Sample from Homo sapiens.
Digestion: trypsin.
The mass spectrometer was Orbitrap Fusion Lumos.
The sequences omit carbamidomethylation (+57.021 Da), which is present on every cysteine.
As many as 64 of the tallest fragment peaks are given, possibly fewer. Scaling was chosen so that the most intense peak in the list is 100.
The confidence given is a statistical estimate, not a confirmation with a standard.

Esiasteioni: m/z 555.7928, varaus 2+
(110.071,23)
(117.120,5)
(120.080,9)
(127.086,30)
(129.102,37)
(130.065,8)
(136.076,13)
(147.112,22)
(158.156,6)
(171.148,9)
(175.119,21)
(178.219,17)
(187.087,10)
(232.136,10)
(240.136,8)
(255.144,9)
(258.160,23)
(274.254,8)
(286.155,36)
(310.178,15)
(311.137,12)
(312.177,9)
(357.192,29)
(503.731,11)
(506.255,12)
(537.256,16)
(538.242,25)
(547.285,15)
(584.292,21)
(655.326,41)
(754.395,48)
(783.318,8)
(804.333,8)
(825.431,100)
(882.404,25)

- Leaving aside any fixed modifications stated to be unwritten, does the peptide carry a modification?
  None to report.

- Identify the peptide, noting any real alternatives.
  #1 VWAVASQHGR, confident, 99%

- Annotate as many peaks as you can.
  110.071: imm. H
175.119: y1
258.160: a2
286.155: b2
357.192: b3
506.255: y9++
547.285: p-NH3++
584.292: y5
655.326: y6
754.395: y7
825.431: y8

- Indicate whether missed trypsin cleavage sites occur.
  No missed cleavages.

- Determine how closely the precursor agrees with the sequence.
  The error is -1.8 ppm relative to the theoretical m/z of 555.7938.